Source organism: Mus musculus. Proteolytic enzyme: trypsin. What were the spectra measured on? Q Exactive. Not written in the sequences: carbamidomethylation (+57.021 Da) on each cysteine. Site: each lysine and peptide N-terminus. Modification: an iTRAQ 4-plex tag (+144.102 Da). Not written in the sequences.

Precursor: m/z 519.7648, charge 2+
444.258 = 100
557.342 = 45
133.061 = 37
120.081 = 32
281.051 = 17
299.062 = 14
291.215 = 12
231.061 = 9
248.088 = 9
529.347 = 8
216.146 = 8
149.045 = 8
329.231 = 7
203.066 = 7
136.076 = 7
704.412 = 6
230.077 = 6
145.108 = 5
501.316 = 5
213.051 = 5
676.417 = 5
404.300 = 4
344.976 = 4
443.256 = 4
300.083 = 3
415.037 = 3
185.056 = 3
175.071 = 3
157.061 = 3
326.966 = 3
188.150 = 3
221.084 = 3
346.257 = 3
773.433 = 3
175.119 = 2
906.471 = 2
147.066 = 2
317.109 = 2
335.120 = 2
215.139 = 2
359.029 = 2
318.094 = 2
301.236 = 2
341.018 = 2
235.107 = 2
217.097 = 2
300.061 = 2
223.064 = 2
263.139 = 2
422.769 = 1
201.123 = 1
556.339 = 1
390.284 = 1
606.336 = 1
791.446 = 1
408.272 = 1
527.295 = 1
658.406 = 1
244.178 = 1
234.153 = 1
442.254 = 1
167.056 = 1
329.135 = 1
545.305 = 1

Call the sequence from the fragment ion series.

Taking the precursor at m/z 519.7648 with its charge of 2+, we get a neutral mass of 1037.515 Da.

Beginning at water plus a proton (19.018), read the y ions from the C-terminus:
y1 133.061: +114.043 = N
y2 248.088: +115.027 = D
y3 335.120: +87.032 = S
Subtracting the last y ion from MH+: 703.40 = a gap (residues unknown)

b ladder, starting at 1.007 for a proton, read from the N-terminus:
b1 216.146: +215.139 = A with the terminal +144.10
b2 329.231: +113.085 = L/I
b3 444.258: +115.027 = D
b4 557.342: +113.084 = L/I
b5 704.412: +147.070 = F
b6 791.446: +87.034 = S
b7 906.471: +115.025 = D
From the end of the b ladder to the whole peptide (MH+, less water): 114.04 = N

The matched peptide is ALDLFSDN, calculated mass 1037.515 Da. These steps cannot tell L from I.

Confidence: 99%
Fragment annotation: 133.061 [y1], 248.088 [y2], 335.120 [y3], 216.146 [b1], 329.231 [b2], 444.258 [b3], 557.342 [b4], 704.412 [b5], 791.446 [b6], 906.471 [b7], 230.077 [y2-H2O], 231.061 [y2-NH3], 317.109 [y3-H2O], 318.094 [y3-NH3], 773.433 [b6-H2O], 188.150 [a1], 301.236 [a2], 529.347 [a4], 676.417 [a5], 175.071 [internal SD-CO], 185.056 [internal SD-H2O], 203.066 [internal SD], 217.097 [internal FS-H2O], 235.107 [internal FS], 120.081 [imm F], 145.108 [cleaved tag]